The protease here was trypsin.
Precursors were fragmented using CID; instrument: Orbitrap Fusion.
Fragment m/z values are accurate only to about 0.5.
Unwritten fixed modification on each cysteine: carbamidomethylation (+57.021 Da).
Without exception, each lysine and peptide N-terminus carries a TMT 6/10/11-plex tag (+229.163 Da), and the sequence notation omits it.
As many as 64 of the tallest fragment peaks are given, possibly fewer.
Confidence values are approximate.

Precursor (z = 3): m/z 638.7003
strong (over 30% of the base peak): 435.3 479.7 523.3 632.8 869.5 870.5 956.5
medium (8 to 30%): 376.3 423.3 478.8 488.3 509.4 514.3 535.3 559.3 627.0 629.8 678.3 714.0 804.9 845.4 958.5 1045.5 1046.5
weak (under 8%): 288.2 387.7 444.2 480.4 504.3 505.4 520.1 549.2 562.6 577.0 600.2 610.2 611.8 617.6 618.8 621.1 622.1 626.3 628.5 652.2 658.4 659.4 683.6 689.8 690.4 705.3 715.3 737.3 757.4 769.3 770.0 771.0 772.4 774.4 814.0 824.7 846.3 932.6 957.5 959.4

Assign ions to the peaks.
288.2 -> y2 | 488.3 -> y4 | 559.3 -> y5 | 658.4 -> y6 | 772.4 -> y8 | 869.5 -> y9 | 435.3 -> y9++ | 956.5 -> y10 | 478.8 -> y10++ | 535.3 -> y11++ | 444.2 -> b2 | 774.4 -> b6 | 845.4 -> b7 | 423.3 -> b7++ | 958.5 -> b8 | 479.7 -> b8++ | 1045.5 -> b9 | 523.3 -> b9++ | 678.3 -> b13++ | 714.0 -> b14++ | 814.0 -> b16++ | 514.3 -> b9-H2O++ | 804.9 -> b16-H2O++ | 632.8 -> parent-H2O+++ | 846.3 -> b7 isotope | 957.5 -> y10 isotope | 959.4 -> b8 isotope | 1046.5 -> b9 isotope

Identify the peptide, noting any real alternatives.
TLGSEGALSPGGVASLLR
Confidence in the match: 99%

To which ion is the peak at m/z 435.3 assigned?
Ion: y9++. m/z: 435.3. Corresponds to the last 9 residues (PGGVASLLR), charge 2+.

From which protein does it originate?
Complement C4-A (C4A, P0C0L4), residues 988 to 1005 (not unique: other genes encoding it, 1).

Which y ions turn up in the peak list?
y2, y4, y5, y6, y8, y9, y10 and y11.